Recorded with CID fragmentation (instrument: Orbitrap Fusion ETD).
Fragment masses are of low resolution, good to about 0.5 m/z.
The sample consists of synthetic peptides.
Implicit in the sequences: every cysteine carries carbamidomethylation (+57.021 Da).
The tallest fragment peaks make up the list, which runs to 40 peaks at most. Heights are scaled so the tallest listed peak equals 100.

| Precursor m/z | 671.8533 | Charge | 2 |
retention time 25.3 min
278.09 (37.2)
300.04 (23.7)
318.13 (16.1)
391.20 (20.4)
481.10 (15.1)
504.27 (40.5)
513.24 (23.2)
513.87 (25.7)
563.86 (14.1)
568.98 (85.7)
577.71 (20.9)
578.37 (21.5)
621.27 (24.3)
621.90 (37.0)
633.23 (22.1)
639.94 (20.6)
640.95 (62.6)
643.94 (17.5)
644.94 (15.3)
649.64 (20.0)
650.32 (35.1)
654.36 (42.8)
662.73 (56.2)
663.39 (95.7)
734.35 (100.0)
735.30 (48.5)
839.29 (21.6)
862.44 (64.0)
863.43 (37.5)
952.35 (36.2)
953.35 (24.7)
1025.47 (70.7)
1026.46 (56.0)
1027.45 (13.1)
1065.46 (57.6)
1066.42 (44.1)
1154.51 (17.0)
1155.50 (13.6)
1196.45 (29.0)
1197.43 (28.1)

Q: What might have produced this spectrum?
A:
#1 TSEYKTEIIMK	90%

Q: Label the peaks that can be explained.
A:
m/z 278.09: y2
m/z 391.20: y3
m/z 504.27: y4
m/z 633.23: y5
m/z 734.35: y6
m/z 862.44: y7
m/z 1025.47: y8
m/z 513.24: y8 2+
m/z 1154.51: y9
m/z 577.71: y9 2+
m/z 621.27: y10 2+
m/z 318.13: b3
m/z 481.10: b4
m/z 839.29: b7
m/z 952.35: b8
m/z 1065.46: b9
m/z 1196.45: b10
m/z 300.04: b3-H2O
m/z 662.73: precursor-H2O 2+
m/z 735.30: y6 M+1
m/z 863.43: y7 M+1
m/z 953.35: b8 M+1
m/z 1026.46: y8 M+1
m/z 1066.42: b9 M+1
m/z 1155.50: y9 M+1

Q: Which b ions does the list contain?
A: b3, b4, b7, b8, b9 and b10.

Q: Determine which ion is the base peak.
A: The ion observed at m/z 734.35 is y6. It represents the last 6 residues (TEIIMK), charge 1+.